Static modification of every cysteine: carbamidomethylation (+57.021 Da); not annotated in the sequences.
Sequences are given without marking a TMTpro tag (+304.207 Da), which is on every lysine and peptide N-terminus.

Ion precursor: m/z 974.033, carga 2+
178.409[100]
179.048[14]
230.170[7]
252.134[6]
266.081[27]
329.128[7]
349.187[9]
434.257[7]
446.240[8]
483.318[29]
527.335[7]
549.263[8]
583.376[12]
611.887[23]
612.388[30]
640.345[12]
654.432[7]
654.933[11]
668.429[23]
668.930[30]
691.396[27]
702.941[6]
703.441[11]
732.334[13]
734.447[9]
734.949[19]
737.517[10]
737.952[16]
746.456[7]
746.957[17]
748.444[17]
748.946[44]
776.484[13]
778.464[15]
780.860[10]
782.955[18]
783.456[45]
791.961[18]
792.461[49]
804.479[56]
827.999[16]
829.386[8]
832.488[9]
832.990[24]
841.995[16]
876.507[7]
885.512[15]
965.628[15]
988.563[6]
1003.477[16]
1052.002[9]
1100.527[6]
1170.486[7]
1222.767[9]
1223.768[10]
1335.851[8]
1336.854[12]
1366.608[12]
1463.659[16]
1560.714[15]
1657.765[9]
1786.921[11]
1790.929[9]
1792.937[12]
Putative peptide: KLDSLGLCSVSC (99%)
Calculated monoisotopic mass: 1946.0462 Da; Share of listed intensity explained: 25%; Bonds covered: 8 of 11; Source protein: Translational activator of cytochrome c oxidase 1 (TACO1, Q9BSH4); Organism: Homo sapiens; Neutral mass: 1946.051 Da; Residues the ladder does not order: L2-D3, S4-G6
Ion assignments:
179.048 y1
266.081 y2
611.887 b6 2+
612.388 b6 2+ isotope
668.429 b7 2+
668.930 b7 2+ isotope
737.517 b1
748.444 b8 2+
782.955 b9-H2O 2+
791.961 b9 2+
832.488 b10-H2O 2+
965.628 b3
1222.767 b6
1223.768 b6 isotope
1335.851 b7
1336.854 b7 isotope

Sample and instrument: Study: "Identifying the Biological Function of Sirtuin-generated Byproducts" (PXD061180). Source species: Homo sapiens. Experimental condition: strain: HCT116; material: cell lysate; extract: soluble fraction after 48-58 °C heat gradient; multiplexed treatments: water control, O-acetyl-ADP-ribose, ADP-ribose, nicotinamide, NAD, AMP (1 mM each). Digestion enzyme: trypsin. These are HCD spectra acquired on Orbitrap Fusion Lumos.